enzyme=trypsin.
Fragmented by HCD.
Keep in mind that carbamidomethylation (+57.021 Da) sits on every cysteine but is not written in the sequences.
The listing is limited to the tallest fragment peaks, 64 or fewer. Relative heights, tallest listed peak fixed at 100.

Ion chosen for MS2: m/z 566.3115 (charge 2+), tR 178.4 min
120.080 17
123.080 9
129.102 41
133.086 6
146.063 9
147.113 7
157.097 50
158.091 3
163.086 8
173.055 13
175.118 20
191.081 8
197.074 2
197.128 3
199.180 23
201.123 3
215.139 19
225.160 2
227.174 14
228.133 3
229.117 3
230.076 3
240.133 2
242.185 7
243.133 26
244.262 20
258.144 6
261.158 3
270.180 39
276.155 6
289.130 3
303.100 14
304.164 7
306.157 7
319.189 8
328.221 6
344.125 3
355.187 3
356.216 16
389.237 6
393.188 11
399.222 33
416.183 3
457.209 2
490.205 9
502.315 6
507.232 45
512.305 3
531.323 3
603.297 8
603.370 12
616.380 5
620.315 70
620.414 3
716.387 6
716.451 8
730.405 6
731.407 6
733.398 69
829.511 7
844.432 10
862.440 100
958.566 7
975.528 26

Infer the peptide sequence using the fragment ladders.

The precursor appears at m/z 566.3115 with charge 2+; its neutral mass is 1130.608 Da.

Reading from the C-terminal end, the y series starts at water plus a proton (19.018):
y1 175.118: +156.100 = R
y2 306.157: +131.039 = M
y3 393.188: +87.031 = S
y4 507.232: +114.044 = N
y5 620.315: +113.083 = L/I
y6 733.398: +113.083 = L/I
y7 862.440: +129.042 = E
y8 975.528: +113.088 = L/I
Last y ion to whole peptide (MH+): 156.09 = a gap, perhaps R, or G + V

Beginning at a proton (1.007), read the b ions from the N-terminus:
b? 157.097: +156.090 = a gap, perhaps R, or G + V
b? 270.180: +113.083 = L/I
b? 399.222: +129.042 = E
b? 512.305: +113.083 = L/I

Putting the steps together: (156.090 Da)LELLNSMR. This is not a full sequence. Any L could be I.

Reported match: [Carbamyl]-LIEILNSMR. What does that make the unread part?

[Carbamyl]-L accounts for the 156.090 gap (calc. 156.090).
Total: 1130.612 Da calculated, 1130.608 Da from the precursor.

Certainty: 99%
Peak labels:
- 862.44: y_7+
- 620.32: y_5+
- 733.40: y_6+
- 157.10: b_1+
- 507.23: y_4+
- 129.10: a_1+
- 270.18: b_2+
- 399.22: b_3+
- 975.53: y_8+
- 243.13: IE internal
- 199.18: IL-CO internal
- 175.12: y_1+
- 215.14: IE-CO internal
- 356.22: IEI internal
- 227.17: IL internal
- 393.19: y_3+
- 844.43: y_7-H2O+
- 490.21: y_4-NH3+
- 306.16: y_2+
- 242.19: a_2+
- 228.13: LN internal
- 289.13: y_2-NH3+
- 512.31: b_4+
- 158.09: y_1-NH3+